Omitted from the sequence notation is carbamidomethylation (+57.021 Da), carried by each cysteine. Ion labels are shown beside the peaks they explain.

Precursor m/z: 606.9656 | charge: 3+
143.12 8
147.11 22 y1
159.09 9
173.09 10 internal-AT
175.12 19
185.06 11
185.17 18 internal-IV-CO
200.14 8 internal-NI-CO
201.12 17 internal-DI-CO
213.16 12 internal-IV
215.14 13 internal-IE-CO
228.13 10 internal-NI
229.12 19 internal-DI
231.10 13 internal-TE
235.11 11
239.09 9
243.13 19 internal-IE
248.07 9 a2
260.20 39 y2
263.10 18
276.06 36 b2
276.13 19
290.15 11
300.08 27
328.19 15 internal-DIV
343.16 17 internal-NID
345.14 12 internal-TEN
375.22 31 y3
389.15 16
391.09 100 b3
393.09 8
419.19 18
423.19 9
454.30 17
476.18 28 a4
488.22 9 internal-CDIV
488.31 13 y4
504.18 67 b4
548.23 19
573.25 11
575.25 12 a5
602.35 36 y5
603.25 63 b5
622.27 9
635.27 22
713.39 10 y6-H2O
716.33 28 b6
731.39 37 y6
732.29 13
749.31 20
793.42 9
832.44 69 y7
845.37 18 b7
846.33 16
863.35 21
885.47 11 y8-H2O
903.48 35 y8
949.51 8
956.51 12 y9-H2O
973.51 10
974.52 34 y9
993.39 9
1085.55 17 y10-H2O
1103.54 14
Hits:
1. DCDIVIEAATENIDLK (prob. 99%)
PTMs: only the fixed ones
Formula: C76H127N19O30S
Monoisotopic mass: 1817.8717 Da
Share of listed intensity explained: 70%
Bonds covered: 14 of 15
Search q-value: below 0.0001
Measured neutral mass: 1817.875 Da
Probable co-eluting peptide: FDFQVGLFNNSEEDR, charge 3, m/z 606.28; its peaks: y1 175.12, b2 263.10, y2 290.15, y3 419.19, y4 548.23, y5 635.27, y6 749.31, y7 863.35

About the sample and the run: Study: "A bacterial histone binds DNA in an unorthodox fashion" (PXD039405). The sample: organism: Bdellovibrio bacteriovorus; material: cells; extract: whole cell extract; method: Q Exactive, HCD, 120 min gradient. The proteins underwent trypsin digestion. Fragmentation used: HCD.